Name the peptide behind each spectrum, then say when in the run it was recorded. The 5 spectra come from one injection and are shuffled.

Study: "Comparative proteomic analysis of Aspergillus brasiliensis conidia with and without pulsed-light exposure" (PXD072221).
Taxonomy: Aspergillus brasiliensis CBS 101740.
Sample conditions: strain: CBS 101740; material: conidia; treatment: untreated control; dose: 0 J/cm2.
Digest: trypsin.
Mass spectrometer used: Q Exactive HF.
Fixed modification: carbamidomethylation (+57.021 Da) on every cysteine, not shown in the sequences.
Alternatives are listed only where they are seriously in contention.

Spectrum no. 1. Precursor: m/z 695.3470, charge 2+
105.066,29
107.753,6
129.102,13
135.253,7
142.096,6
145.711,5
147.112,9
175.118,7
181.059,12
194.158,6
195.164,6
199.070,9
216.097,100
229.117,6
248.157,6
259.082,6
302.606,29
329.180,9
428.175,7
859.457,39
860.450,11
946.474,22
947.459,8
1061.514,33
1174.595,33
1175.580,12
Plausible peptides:
1. SQLDSPQSDLATK (99%)
Assignments:
105.066,29 (unassigned)
107.753,6 (unassigned)
129.102,13 (y1-H2O)
135.253,7 (unassigned)
142.096,6 (unassigned)
145.711,5 (unassigned)
147.112,9 (y1)
175.118,7 (unassigned)
181.059,12 (unassigned)
194.158,6 (unassigned)
195.164,6 (unassigned)
199.070,9 (b2-NH3)
216.097,100 (b2)
229.117,6 (LD internal)
248.157,6 (y2)
259.082,6 (unassigned)
302.606,29 (unassigned)
329.180,9 (b3)
428.175,7 (DSPQ internal)
859.457,39 (y8)
860.450,11 (unassigned)
946.474,22 (y9)
947.459,8 (unassigned)
1061.514,33 (y10)
1174.595,33 (y11)
1175.580,12 (unassigned)
tR = 27.8 min

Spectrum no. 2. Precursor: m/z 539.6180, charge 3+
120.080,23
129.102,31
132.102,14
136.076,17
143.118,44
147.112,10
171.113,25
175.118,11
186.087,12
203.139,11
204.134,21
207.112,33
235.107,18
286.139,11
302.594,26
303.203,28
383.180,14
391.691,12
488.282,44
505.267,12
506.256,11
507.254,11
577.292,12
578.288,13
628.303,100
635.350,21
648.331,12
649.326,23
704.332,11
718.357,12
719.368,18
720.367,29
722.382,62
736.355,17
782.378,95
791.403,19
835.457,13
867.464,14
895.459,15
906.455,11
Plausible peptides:
1. VREENPGISFGQVGK (99%)
Assignments:
120.080,23 (b2-NH3(2+))
129.102,31 (y1-H2O)
132.102,14 (unassigned)
136.076,17 (unassigned)
143.118,44 (GI-CO internal)
147.112,10 (y1)
171.113,25 (GI internal)
175.118,11 (unassigned)
186.087,12 (GQ internal)
203.139,11 (unassigned)
204.134,21 (y2)
207.112,33 (SF-CO internal)
235.107,18 (SF internal)
286.139,11 (unassigned)
302.594,26 (unassigned)
303.203,28 (y3)
383.180,14 (b7-NH3(2+))
391.691,12 (b7(2+))
488.282,44 (y5)
505.267,12 (unassigned)
506.256,11 (unassigned)
507.254,11 (unassigned)
577.292,12 (unassigned)
578.288,13 (unassigned)
628.303,100 (b5)
635.350,21 (y6)
648.331,12 (unassigned)
649.326,23 (unassigned)
704.332,11 (unassigned)
718.357,12 (unassigned)
719.368,18 (unassigned)
720.367,29 (unassigned)
722.382,62 (y7)
736.355,17 (unassigned)
782.378,95 (b7)
791.403,19 (unassigned)
835.457,13 (unassigned)
867.464,14 (a8)
895.459,15 (b8)
906.455,11 (unassigned)
tR = 33.4 min

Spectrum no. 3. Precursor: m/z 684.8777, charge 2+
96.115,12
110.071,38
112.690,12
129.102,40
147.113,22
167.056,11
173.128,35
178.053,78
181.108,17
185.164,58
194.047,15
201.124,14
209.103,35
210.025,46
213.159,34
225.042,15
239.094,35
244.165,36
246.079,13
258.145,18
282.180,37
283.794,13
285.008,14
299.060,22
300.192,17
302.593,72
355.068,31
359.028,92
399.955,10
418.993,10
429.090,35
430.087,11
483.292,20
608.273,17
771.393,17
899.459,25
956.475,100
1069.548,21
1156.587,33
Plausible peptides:
1. VLSIGGASNSPAAPK (99%)
Assignments:
96.115,12 (unassigned)
110.071,38 (unassigned)
112.690,12 (unassigned)
129.102,40 (y1-H2O)
147.113,22 (y1)
167.056,11 (unassigned)
173.128,35 (unassigned)
178.053,78 (unassigned)
181.108,17 (unassigned)
185.164,58 (a2)
194.047,15 (unassigned)
201.124,14 (unassigned)
209.103,35 (unassigned)
210.025,46 (unassigned)
213.159,34 (b2)
225.042,15 (unassigned)
239.094,35 (unassigned)
244.165,36 (y2)
246.079,13 (unassigned)
258.145,18 (SIG internal)
282.180,37 (b3-H2O)
283.794,13 (unassigned)
285.008,14 (unassigned)
299.060,22 (unassigned)
300.192,17 (b3)
302.593,72 (unassigned)
355.068,31 (unassigned)
359.028,92 (unassigned)
399.955,10 (unassigned)
418.993,10 (unassigned)
429.090,35 (unassigned)
430.087,11 (unassigned)
483.292,20 (y5)
608.273,17 (unassigned)
771.393,17 (y8)
899.459,25 (y10)
956.475,100 (y11)
1069.548,21 (y12)
1156.587,33 (y13)
tR = 32.5 min

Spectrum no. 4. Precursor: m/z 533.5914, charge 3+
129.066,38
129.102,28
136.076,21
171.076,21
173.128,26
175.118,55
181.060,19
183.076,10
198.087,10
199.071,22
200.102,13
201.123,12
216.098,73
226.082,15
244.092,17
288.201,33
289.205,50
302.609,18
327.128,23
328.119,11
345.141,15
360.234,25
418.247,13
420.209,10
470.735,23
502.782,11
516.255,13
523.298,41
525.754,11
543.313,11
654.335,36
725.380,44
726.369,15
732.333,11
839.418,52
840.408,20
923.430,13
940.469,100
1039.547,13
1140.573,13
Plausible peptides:
1. TNENTVTNAMYGKR (99%)
Assignments:
129.066,38 (unassigned)
129.102,28 (unassigned)
136.076,21 (immonium Y)
171.076,21 (unassigned)
173.128,26 (TV-CO internal)
175.118,55 (y1)
181.060,19 (unassigned)
183.076,10 (unassigned)
198.087,10 (b2-H2O)
199.071,22 (b2-NH3)
200.102,13 (unassigned)
201.123,12 (TV internal)
216.098,73 (b2)
226.082,15 (NE-H2O internal)
244.092,17 (NE internal)
288.201,33 (unassigned)
289.205,50 (unassigned)
302.609,18 (unassigned)
327.128,23 (b3-H2O)
328.119,11 (b3-NH3)
345.141,15 (b3)
360.234,25 (y3)
418.247,13 (unassigned)
420.209,10 (y7(2+))
470.735,23 (y8(2+))
502.782,11 (unassigned)
516.255,13 (unassigned)
523.298,41 (y4)
525.754,11 (unassigned)
543.313,11 (unassigned)
654.335,36 (y5)
725.380,44 (y6)
726.369,15 (unassigned)
732.333,11 (unassigned)
839.418,52 (y7)
840.408,20 (unassigned)
923.430,13 (y8-NH3)
940.469,100 (y8)
1039.547,13 (y9)
1140.573,13 (y10)
tR = 19.8 min

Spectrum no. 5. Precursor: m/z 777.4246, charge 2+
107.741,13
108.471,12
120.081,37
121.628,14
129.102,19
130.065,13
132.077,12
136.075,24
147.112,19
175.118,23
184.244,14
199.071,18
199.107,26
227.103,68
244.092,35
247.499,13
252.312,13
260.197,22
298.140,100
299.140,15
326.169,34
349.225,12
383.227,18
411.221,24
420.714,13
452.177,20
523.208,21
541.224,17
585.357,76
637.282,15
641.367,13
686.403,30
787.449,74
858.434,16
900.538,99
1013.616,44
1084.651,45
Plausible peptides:
1. ENPEAIITTPIDIK (99%)
Assignments:
107.741,13 (unassigned)
108.471,12 (unassigned)
120.081,37 (unassigned)
121.628,14 (unassigned)
129.102,19 (y1-H2O)
130.065,13 (unassigned)
132.077,12 (unassigned)
136.075,24 (unassigned)
147.112,19 (y1)
175.118,23 (unassigned)
184.244,14 (unassigned)
199.071,18 (unassigned)
199.107,26 (TP internal)
227.103,68 (PE internal)
244.092,35 (b2)
247.499,13 (unassigned)
252.312,13 (unassigned)
260.197,22 (y2)
298.140,100 (PEA internal)
299.140,15 (unassigned)
326.169,34 (PID internal)
349.225,12 (unassigned)
383.227,18 (unassigned)
411.221,24 (PEAI internal)
420.714,13 (unassigned)
452.177,20 (b4-H2O)
523.208,21 (b5-H2O)
541.224,17 (b5)
585.357,76 (y5)
637.282,15 (b6-NH3)
641.367,13 (unassigned)
686.403,30 (y6)
787.449,74 (y7)
858.434,16 (unassigned)
900.538,99 (y8)
1013.616,44 (y9)
1084.651,45 (y10)
tR = 67.5 min